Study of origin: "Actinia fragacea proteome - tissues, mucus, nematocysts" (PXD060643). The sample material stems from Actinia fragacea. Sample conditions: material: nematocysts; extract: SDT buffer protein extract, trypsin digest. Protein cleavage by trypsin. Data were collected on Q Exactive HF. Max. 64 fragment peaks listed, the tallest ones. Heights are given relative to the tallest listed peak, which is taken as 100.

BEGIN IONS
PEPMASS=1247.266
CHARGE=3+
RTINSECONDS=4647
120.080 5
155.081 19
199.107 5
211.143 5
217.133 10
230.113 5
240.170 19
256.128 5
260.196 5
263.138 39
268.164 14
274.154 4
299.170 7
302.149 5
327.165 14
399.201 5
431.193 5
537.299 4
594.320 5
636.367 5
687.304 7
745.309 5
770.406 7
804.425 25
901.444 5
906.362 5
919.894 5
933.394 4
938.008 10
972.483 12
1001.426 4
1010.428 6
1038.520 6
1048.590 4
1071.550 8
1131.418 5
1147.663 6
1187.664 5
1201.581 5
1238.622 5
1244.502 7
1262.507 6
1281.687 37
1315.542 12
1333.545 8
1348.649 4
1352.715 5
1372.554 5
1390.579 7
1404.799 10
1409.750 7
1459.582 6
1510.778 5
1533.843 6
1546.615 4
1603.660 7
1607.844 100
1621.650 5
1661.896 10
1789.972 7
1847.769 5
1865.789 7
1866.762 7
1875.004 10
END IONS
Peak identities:
- 260.196: y2 +LK
- 770.406: y6
- 901.444: y7 +M
- 972.483: y8 +A
- 1071.550: y9 +V
- 1281.687: y11 +PI
- 1352.715: y12 +A
- 1409.750: y13 +G
- 1510.778: y14 +T
- 1607.844: y15 +P
- 804.425: y15(2+)
- 1875.004: y18 +PGI
- 938.008: y18(2+)
- 1262.507: b10
- 1333.545: b11 +A
- 1390.579: b12 +G
- 1621.650: b15 +SSG
- 1865.789: b17 +PF
- 933.394: b17(2+)
- 1010.428: b19(2+) +PG
- 1131.418: b9-H2O
- 1244.502: b10-H2O
- 1315.542: b11-H2O
- 1372.554: b12-H2O
- 1459.582: b13-H2O
- 1546.615: b14-H2O
- 1603.660: b15-H2O
- 1847.769: b17-H2O
- 1001.426: b19-H2O(2+)
- 155.081: internal-GP
- 199.107: internal-PT
- 211.143: internal-IP
- 230.113: internal-TGA
- 256.128: internal-PTG
- 268.164: internal-PGI
- 302.149: internal-GPF
- 327.165: internal-PTGA
- 399.201: internal-GPFP
- 537.299: internal-PTGAPI
- 120.080: immonium F
Best candidate: EP(ox)IC(cam)FSHM(ox)DIAGSSGPFPGIPTGAPIVAMAEYFLK [less likely, 20%]; alternatively EPIC(cam)FSH(ox)M(ox)DIAGSSGPFPGIPTGAPIVAMAEYFLK [less likely, 15%]